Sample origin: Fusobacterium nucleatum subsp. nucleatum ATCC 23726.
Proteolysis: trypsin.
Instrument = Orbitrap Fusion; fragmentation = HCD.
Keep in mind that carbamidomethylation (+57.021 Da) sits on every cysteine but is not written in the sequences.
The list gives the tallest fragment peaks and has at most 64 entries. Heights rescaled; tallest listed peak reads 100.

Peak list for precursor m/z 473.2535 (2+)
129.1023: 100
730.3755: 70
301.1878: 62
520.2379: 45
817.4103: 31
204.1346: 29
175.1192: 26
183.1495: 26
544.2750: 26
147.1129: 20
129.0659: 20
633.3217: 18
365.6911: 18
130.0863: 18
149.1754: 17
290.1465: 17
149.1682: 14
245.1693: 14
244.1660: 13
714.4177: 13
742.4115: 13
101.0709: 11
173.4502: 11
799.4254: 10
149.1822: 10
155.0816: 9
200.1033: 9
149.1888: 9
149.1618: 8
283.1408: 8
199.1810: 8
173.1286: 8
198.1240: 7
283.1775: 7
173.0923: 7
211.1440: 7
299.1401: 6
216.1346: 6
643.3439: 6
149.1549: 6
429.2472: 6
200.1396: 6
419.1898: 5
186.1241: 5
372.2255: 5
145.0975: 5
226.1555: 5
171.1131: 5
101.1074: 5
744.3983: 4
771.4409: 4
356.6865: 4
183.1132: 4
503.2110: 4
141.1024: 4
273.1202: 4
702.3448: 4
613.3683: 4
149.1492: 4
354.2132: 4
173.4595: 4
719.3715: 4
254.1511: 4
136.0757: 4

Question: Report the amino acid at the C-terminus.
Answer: That is arginine (R).

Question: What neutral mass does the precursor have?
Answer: 944.492 Da, the result of (m/z minus 1.00728) times 2.

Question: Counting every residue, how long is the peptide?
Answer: 8 residues in total.

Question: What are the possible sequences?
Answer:
* KSPITEDR - confident

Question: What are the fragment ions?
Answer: 730.3755 = y6, 520.2379 = y4, 817.4103 = y7, 175.1192 = y1, 633.3217 = y5, 365.6911 = y6++, 290.1465 = y2, 198.1240 = b2-H2O, 216.1346 = b2, 419.1898 = y3, 101.1074 = a1, 356.6865 = y6-H2O++, 503.2110 = y4-NH3, 273.1202 = y2-NH3

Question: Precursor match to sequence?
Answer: We calculate m/z 473.2536, so the error is -0.3 ppm.

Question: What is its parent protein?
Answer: Outer membrane insertion signal domain protein (HMPREF0397_0690, D5RBV5), residues 226 to 233.

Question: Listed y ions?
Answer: y1, y2, y3, y4, y5, y6 and y7.